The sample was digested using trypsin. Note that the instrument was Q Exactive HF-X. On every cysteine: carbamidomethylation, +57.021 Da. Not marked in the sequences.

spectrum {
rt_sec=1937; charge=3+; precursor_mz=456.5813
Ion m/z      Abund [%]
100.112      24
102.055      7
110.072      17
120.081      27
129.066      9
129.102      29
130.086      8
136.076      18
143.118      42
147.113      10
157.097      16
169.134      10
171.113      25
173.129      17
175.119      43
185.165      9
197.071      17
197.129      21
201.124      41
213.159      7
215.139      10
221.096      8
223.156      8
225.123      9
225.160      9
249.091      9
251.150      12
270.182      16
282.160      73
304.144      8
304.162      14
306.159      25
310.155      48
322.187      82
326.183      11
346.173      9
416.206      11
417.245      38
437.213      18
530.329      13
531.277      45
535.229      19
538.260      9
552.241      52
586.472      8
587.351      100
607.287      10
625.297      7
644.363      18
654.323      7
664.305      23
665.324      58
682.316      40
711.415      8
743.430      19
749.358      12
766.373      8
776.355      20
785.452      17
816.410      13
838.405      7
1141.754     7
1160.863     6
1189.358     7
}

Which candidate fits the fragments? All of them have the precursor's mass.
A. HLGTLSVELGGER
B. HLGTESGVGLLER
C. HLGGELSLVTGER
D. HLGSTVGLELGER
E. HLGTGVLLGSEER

Candidate B: HLGTESGVGLLER. b and y ion matches: 3 for A, 10 for B, 3 for C, 3 for D and 3 for E.

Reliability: 99%
Peaks accounted for:
175.119 y1
304.162 y2
417.245 y3
530.329 y4
587.351 y5
251.150 b2
538.260 b5
625.297 b6
682.316 b7
838.405 b9
607.287 b6-H2O
304.144 b6-H2O 2+
664.305 b7-H2O
223.156 a2
654.323 a7
270.182 internal-VGL
102.055 imm E
110.072 imm H